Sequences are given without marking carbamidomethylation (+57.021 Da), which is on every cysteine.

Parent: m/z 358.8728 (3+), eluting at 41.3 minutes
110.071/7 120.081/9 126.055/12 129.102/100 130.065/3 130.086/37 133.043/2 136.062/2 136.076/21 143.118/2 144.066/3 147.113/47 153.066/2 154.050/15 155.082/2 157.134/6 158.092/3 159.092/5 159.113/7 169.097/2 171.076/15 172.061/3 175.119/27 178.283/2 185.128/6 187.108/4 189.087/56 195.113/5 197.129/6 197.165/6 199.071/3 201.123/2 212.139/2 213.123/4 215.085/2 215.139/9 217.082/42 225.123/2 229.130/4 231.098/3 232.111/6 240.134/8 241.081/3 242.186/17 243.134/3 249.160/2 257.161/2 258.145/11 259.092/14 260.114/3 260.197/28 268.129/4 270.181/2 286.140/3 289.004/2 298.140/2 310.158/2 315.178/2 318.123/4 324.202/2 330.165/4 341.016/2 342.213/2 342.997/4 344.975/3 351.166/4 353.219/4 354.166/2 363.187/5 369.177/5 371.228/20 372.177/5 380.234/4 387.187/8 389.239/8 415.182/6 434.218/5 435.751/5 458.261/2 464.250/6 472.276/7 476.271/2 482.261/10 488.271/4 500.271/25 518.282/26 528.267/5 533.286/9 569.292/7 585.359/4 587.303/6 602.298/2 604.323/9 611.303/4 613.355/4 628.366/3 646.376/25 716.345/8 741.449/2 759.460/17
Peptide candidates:
* VSELKEELK [99%]
Elemental formula: C47H83N11O17; Calculated monoisotopic mass: 1073.5968 Da; Precursor error: -0.3 ppm; Share of listed intensity explained: 46%; Backbone bonds with an ion: 8 of 8; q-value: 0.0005; Species: Mus musculus; Neutral mass: 1073.597 Da; Residues the ladder does not order: none
Assignments: {"129.102": "y1-H2O", "147.113": "y1", "130.086": "y1-NH3", "260.197": "y2", "518.282": "y4", "646.376": "y5", "500.271": "y4-H2O", "371.228": "y3-H2O", "759.460": "y6", "242.186": "y2-H2O", "389.239": "y3", "387.187": "int. KEE", "159.113": "a2", "369.177": "int. KEE-H2O", "435.751": "y7-H2O^2", "372.177": "int. EEL", "380.234": "y6^2", "330.165": "int. SEL", "488.271": "y8^2", "187.108": "b2", "628.366": "y5-H2O", "354.166": "int. EEL-H2O", "458.261": "int. SELK", "315.178": "y5-NH3^2", "169.097": "b2-H2O", "741.449": "y6-H2O", "298.140": "b3-H2O"}

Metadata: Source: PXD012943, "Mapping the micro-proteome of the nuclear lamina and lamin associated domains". The biological material was derived from Mus musculus. The peptides result from digestion with trypsin. Instrument and fragmentation method: LTQ Orbitrap, HCD.